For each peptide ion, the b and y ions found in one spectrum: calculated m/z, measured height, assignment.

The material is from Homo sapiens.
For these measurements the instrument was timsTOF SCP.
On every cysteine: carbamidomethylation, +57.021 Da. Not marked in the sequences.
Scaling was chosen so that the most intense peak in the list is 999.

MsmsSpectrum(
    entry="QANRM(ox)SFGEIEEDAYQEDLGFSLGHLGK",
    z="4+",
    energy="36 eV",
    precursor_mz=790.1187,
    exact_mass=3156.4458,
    msms={204.134: (356, "y2"), 312.695: (669, "y6(2+)"), 317.218: (898, "y3"), 356.211: (533, "y7(2+)"), 426.195: (999, "b7(2+)"), 429.745: (719, "y8(2+)"), 454.277: (584, "y4"), 454.706: (525, "b8(2+)"), 458.256: (449, "y9(2+)"), 470.247: (322, "b4"), 511.299: (906, "y5"), 514.798: (423, "y10(2+)"), 519.227: (737, "b9(2+)"), 572.311: (347, "y11(2+)"), 575.769: (449, "b10(2+)"), 617.282: (474, "b5"), 624.383: (449, "y6"), 636.833: (677, "y12(2+)"), 640.290: (237, "b11(2+)"), 700.862: (618, "y13(2+)"), 704.314: (381, "b6"), 704.812: (610, "b12(2+)"), 711.415: (474, "y7"), 762.325: (770, "b13(2+)"), 782.394: (296, "y14(2+)"), 797.844: (76, "b14(2+)"), 817.912: (449, "y15(2+)"), 851.383: (305, "b7"), 858.483: (178, "y8"), 908.404: (406, "b8"), 915.505: (432, "y9"), 939.947: (245, "y17(2+)"), 1004.468: (517, "y18(2+)"), 1028.589: (186, "y10"), 1037.447: (372, "b9"), 1061.010: (559, "y19(2+)"), 1143.616: (288, "y11"), 1150.531: (245, "b10"), 1272.658: (169, "y12")}
)

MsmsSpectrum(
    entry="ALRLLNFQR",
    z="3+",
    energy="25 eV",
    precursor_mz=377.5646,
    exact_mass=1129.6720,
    msms={303.178: (411, "y2"), 341.224: (239, "b6(2+)"), 341.230: (999, "b3"), 450.246: (316, "y3"), 454.314: (133, "b4"), 530.325: (427, "y8(2+)"), 564.289: (255, "y4"), 567.398: (50, "b5"), 677.373: (255, "y5"), 681.441: (333, "b6")}
)

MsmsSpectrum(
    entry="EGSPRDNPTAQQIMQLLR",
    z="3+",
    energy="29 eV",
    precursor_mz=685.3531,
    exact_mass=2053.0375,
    msms={378.667: (865, "b7(2+)"), 401.287: (548, "y3"), 451.268: (585, "y7(2+)"), 515.297: (999, "y8(2+)"), 529.346: (524, "y4"), 550.816: (950, "y9(2+)"), 577.265: (889, "b11(2+)"), 641.295: (597, "b12(2+)"), 649.866: (512, "y11(2+)"), 660.386: (305, "y5"), 756.327: (707, "b7"), 773.470: (646, "y6"), 901.529: (451, "y7"), 954.428: (110, "b9"), 1025.465: (134, "b10"), 1029.587: (122, "y8"), 1100.625: (487, "y9"), 1153.523: (146, "b11")}
)

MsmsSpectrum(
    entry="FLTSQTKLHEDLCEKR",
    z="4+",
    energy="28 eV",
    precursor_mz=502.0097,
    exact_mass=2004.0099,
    msms={261.160: (395, "b2"), 303.214: (274, "y2"), 362.207: (540, "b3"), 410.703: (419, "y6(2+)"), 432.257: (395, "y3"), 475.224: (250, "y7(2+)"), 543.753: (548, "y8(2+)"), 592.287: (500, "y4"), 600.296: (830, "y9(2+)"), 705.371: (467, "y5"), 707.372: (467, "b12(2+)"), 714.867: (620, "y11(2+)"), 778.896: (540, "y12(2+)"), 820.398: (387, "y6"), 822.412: (999, "y13(2+)"), 872.936: (346, "y14(2+)"), 949.441: (387, "y7")}
)

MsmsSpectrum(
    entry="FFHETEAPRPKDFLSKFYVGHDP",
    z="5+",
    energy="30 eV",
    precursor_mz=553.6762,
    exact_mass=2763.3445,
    msms={231.098: (226, "y2"), 368.156: (330, "y3"), 425.178: (603, "y4"), 432.203: (999, "b3"), 524.246: (669, "y5"), 561.246: (386, "b4"), 655.332: (500, "y11(2+)"), 662.293: (537, "b5"), 687.310: (669, "y6"), 834.378: (339, "y7"), 1049.505: (113, "y9"), 1212.580: (339, "b10")}
)

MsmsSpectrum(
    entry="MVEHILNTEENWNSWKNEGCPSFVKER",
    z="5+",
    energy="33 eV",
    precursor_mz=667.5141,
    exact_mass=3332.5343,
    msms={231.116: (104, "b2"), 304.162: (137, "y2"), 305.655: (636, "b5(2+)"), 339.700: (295, "y5(2+)"), 360.159: (151, "b3"), 362.197: (313, "b6(2+)"), 383.216: (216, "y6(2+)"), 419.218: (212, "b7(2+)"), 431.743: (586, "y7(2+)"), 432.257: (589, "y3"), 469.742: (291, "b8(2+)"), 497.218: (999, "b4"), 511.758: (270, "y8(2+)"), 531.325: (701, "y4"), 534.263: (83, "b9(2+)"), 540.269: (187, "y9(2+)"), 610.302: (338, "b5"), 661.812: (201, "y11(2+)"), 678.393: (266, "y5"), 723.386: (244, "b6"), 725.859: (255, "y12(2+)"), 765.425: (474, "y6"), 818.899: (305, "y13(2+)"), 837.429: (194, "b7"), 862.415: (313, "y14(2+)"), 862.478: (262, "y7"), 919.436: (575, "y15(2+)"), 938.476: (223, "b8"), 1012.476: (180, "y16(2+)"), 1079.530: (32, "y9"), 1134.019: (259, "y18(2+)")}
)

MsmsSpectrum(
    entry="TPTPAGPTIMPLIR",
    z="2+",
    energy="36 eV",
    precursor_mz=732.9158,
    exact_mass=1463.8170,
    msms={199.108: (803, "b2"), 288.203: (108, "y2"), 300.155: (872, "b3"), 397.208: (480, "b4"), 401.287: (304, "y3"), 468.245: (842, "b5"), 498.340: (215, "y4"), 525.267: (568, "b6"), 622.320: (392, "b7"), 629.380: (783, "y5"), 742.464: (607, "y6"), 836.451: (783, "b9"), 843.512: (108, "y7"), 940.565: (568, "y8"), 967.492: (509, "b10"), 997.586: (999, "y9"), 1068.623: (607, "y10"), 1165.676: (441, "y11"), 1290.713: (225, "b13")}
)

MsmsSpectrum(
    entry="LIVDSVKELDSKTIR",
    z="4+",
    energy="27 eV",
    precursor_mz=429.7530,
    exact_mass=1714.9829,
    msms={389.251: (685, "y3"), 604.378: (396, "y5"), 638.367: (999, "y11(2+)"), 695.880: (207, "y12(2+)"), 719.405: (201, "y6"), 832.489: (270, "y7"), 961.531: (515, "y8"), 1089.626: (163, "y9"), 1428.794: (57, "b13")}
)

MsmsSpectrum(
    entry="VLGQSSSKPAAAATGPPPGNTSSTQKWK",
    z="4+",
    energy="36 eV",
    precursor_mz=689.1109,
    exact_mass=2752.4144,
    msms={213.160: (999, "b2"), 270.181: (354, "b3"), 485.272: (252, "b5"), 540.278: (315, "y9(2+)"), 549.301: (425, "b12(2+)"), 659.336: (614, "b7"), 665.841: (692, "y12(2+)"), 690.393: (810, "y5"), 714.367: (519, "y13(2+)"), 777.425: (189, "y6"), 864.457: (322, "y7"), 965.505: (378, "y8"), 1091.566: (79, "y22(2+)"), 1136.569: (173, "y10"), 1330.675: (205, "y12")}
)